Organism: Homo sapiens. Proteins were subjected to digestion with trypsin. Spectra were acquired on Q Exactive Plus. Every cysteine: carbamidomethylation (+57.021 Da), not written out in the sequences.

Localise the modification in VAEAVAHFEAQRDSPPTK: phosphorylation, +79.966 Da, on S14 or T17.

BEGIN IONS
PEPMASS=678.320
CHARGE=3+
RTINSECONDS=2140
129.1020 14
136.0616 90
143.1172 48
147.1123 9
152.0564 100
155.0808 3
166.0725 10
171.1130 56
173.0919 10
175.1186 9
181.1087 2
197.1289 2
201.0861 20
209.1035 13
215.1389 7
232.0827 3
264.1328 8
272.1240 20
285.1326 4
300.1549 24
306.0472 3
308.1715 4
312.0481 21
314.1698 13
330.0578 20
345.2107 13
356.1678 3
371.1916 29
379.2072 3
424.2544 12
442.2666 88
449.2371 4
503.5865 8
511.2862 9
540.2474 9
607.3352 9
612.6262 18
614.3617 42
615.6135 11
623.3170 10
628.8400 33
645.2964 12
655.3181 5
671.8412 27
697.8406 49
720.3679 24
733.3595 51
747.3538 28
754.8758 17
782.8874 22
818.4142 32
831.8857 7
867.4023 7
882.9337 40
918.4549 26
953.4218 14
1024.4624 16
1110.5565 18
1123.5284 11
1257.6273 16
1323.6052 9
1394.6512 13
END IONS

Site assignment: S14 (VAEAVAHFEAQRDS[+79.9663]PPTK). Localization to S14 is in line with y3 at 345.2107 and y4 at 442.2666; localization to T17 is not.

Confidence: firm
Fragment assignments:
ion	m/z
y1 +K	147.1123
y3 +PT	345.2107
y4 +P	442.2666
y9(2+)	540.2474
y14(2+)	831.8857
y15(2+) +A	867.4023
y17(3+) +AE	645.2964
b2 +VA	171.1130
b3 +E	300.1549
b4 +A	371.1916
y1-18	129.1020
y4-18	424.2544
y5-98	511.2862
y10-98	1110.5565
y11-98	1257.6273
y12-98(2+)	697.8406
y13-98(2+)	733.3595
y14-98(2+)	782.8874
y15-98(2+)	818.4142
y16-98(2+)	882.9337
y17-98(2+)	918.4549
b14-98(2+)	747.3538
a2	143.1172
int. AE-28	173.0919
int. AH-28	181.1087
int. AE	201.0861
int. AH	209.1035
int. AEA	272.1240
int. HF	285.1326
int. VAH	308.1715
int. AVAH	379.2072